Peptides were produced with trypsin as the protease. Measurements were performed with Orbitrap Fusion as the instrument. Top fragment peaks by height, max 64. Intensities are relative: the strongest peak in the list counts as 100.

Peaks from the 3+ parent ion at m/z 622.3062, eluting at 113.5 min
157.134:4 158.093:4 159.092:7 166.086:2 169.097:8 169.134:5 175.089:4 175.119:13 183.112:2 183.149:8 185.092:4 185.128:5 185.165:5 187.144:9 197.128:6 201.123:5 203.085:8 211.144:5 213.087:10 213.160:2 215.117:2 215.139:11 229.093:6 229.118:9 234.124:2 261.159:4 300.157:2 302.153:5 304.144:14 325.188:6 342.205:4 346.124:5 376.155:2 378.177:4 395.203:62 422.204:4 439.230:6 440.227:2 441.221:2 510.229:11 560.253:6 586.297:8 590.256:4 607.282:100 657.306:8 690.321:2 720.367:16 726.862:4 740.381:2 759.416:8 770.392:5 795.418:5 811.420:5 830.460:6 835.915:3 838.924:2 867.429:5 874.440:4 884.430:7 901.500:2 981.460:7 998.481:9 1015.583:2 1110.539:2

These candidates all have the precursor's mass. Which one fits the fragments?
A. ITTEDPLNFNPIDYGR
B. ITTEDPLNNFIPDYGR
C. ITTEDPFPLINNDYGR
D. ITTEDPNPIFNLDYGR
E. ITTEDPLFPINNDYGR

Select B (ITTEDPLNNFIPDYGR).

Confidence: confident, 99%
Identified fragments: 175.119 [y1] | 395.203 [y3] | 510.229 [y4] | 607.282 [y5] | 304.144 [y5^2+] | 720.367 [y6] | 867.429 [y7] | 215.139 [b2] | 560.253 [b5] | 657.306 [b6] | 770.392 [b7] | 884.430 [b8] | 998.481 [b9] | 158.093 [y1-17] | 215.117 [y2-17] | 378.177 [y3-17] | 590.256 [y5-17] | 197.128 [b2-18] | 187.144 [a2] | 183.149 [PL-28 internal] | 185.092 [DP-28 internal] | 211.144 [PL internal] | 213.087 [DP internal] | 229.093 [NN internal] | 261.159 [FI internal] | 325.188 [PLN internal] | 346.124 [TED internal] | 439.230 [PLNN internal] | 586.297 [PLNNF internal]